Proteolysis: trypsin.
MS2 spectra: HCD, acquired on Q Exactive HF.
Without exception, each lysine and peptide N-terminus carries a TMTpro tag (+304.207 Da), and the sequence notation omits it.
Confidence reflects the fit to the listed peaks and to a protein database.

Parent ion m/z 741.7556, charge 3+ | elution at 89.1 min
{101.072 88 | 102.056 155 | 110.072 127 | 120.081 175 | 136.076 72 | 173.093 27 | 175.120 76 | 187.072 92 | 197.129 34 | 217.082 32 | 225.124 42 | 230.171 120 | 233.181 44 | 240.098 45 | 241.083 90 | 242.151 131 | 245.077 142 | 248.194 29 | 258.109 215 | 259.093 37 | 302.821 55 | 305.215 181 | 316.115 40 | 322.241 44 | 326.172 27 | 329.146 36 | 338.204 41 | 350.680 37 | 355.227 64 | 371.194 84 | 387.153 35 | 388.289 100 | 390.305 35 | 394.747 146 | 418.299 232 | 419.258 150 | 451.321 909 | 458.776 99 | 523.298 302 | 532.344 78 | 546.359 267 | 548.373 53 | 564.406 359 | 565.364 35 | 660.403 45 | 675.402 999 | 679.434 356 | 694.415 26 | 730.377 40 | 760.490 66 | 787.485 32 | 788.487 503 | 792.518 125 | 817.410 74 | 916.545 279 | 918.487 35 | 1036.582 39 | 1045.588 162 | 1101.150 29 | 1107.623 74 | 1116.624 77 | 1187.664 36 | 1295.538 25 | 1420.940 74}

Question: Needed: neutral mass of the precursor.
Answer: Using (m/z − 1.00728) × 3, the mass is 2222.245 Da.

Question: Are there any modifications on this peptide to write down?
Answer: Negative.

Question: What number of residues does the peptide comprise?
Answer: Its length is 14 residues.

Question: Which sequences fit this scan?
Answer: LQELQEAADELDLK [very high, 99%]

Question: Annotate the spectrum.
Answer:
451.321	y1
564.406	y2
679.434	y3
792.518	y4
1036.582	y6
1107.623	y7
418.299	b1
546.359	b2
675.402	b3
788.487	b4
916.545	b5
1045.588	b6
1116.624	b7
1187.664	b8
390.305	a1
760.490	a4
187.072	internal AD
217.082	internal DE-CO
240.098	internal QE-H2O
242.151	internal LQ
245.077	internal DE
258.109	internal QE
316.115	internal ADE
329.146	internal QEA
371.194	internal QEL
387.153	internal EAAD
101.072	imm. Q
102.056	imm. E
305.215	whole tag

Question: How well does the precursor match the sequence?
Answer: m/z (calc) = 741.7503; error = +7.1 ppm.

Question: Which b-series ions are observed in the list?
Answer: b1, b2, b3, b4, b5, b6, b7 and b8.